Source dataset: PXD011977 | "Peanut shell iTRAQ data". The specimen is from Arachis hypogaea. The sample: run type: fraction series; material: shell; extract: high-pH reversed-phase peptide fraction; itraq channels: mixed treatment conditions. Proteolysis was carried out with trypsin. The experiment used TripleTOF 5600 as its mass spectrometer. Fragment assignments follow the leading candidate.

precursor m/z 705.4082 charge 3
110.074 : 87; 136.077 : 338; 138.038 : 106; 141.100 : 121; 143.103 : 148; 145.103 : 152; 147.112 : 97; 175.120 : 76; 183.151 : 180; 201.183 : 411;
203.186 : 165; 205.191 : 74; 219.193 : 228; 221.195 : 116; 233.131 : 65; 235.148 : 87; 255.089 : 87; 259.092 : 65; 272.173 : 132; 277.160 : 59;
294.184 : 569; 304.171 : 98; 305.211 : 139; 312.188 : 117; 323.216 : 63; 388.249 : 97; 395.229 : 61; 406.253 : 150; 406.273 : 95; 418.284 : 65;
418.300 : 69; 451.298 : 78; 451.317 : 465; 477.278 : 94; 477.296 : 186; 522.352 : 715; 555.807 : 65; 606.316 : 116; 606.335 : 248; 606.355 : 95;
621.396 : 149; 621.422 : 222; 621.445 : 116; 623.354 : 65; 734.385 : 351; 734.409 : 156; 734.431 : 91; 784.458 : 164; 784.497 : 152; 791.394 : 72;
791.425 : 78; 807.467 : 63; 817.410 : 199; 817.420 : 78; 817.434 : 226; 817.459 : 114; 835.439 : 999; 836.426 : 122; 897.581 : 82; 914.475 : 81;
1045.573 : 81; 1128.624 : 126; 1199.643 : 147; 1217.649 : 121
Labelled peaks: 451.317 is y1 | 522.352 is y2 | 621.422 is y3 | 784.497 is y4 | 897.581 is y5 | 406.253 is b1 | 477.296 is b2 | 606.335 is b3 | 734.409 is b4 | 835.439 is b5 | 1045.573 is b7 | 1217.649 is b9 | 817.434 is b5-18 | 914.475 is b6-18 | 1128.624 is b8-18 | 1199.643 is b9-18 | 312.188 is TPL internal | 136.077 is immonium Y | 305.211 is cleaved tag
Assignment: [iTRAQ8plex]-TAEQTPLTALYVAK[iTRAQ8plex]
Reliability: almost certain
PTMs: an iTRAQ 8-plex tag on the N-terminus and an iTRAQ 8-plex tag on K14; Elemental formula: C82[13C]14H160N22[15N]2O28; Theoretical neutral mass: 2113.2244 Da; Mass error: -10.2 ppm; Intensity explained: 46%; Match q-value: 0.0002; Taxon: Arachis hypogaea; Measured neutral mass: 2113.203 Da; Residues whose order the peaks leave open: P6-L7, T8-A9